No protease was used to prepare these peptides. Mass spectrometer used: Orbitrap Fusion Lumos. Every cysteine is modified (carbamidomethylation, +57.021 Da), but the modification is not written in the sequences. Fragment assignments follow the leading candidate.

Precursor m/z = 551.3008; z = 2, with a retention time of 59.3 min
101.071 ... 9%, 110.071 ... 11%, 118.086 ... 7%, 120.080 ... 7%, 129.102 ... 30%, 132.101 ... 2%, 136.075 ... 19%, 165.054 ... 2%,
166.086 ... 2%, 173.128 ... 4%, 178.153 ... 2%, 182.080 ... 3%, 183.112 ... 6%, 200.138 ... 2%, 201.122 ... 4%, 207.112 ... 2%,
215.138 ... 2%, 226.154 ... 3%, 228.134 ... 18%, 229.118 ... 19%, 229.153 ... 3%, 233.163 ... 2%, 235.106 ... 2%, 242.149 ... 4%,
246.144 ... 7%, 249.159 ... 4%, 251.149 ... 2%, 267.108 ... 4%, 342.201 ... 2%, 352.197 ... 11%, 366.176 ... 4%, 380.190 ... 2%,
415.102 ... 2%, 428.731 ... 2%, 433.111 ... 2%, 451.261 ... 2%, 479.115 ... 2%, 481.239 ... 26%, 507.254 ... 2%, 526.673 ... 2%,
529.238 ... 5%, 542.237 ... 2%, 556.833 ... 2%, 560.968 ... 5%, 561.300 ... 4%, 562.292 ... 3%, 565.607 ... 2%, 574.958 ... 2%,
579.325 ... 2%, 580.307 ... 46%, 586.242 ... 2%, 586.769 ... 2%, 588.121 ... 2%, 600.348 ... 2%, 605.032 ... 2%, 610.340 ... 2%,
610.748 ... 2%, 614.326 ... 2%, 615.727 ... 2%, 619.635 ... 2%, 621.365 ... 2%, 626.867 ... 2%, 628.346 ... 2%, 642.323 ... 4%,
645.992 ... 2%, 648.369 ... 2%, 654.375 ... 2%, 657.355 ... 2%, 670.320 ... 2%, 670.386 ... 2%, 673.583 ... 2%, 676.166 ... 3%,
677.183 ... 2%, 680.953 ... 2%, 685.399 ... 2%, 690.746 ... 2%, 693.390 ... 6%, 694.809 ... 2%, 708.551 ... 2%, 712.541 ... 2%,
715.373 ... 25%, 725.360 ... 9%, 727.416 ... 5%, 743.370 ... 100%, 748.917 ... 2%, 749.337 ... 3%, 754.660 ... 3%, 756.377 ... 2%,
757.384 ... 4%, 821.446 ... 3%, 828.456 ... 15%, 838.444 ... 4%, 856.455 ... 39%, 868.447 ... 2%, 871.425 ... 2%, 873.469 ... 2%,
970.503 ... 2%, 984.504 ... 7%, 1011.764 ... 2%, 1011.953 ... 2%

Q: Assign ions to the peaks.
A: {"b6": 743.370, "b5": 580.307, "b7": 856.455, "b4": 481.239, "a6": 715.373, "imm Y": 136.075, "y2-NH3": 229.118, "y2-H2O": 228.134, "a7": 828.456, "b3": 352.197, "imm H": 110.071, "imm Q": 101.071, "b6-H2O": 725.360, "y2": 246.144, "y1": 118.086, "b8": 984.504, "int. HEVY": 529.238, "int. LQ": 242.149, "b7-H2O": 838.444, "int. HEV": 366.176, "int. HE": 267.108, "b5-H2O": 562.292, "int. LHE": 380.190, "b7²⁺": 428.731, "y3-NH3": 342.201, "int. LH": 251.149, "b2": 215.138}

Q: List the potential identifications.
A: {"TLHEVYLQV": "99%"}

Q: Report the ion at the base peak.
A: Ion b6 is the peak at m/z 743.370: the first 6 residues (TLHEVY), charge 1+.

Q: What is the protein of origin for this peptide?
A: mRNA-decapping enzyme 1A (DCP1A, Q9NPI6, Homo sapiens), residues 564 to 572.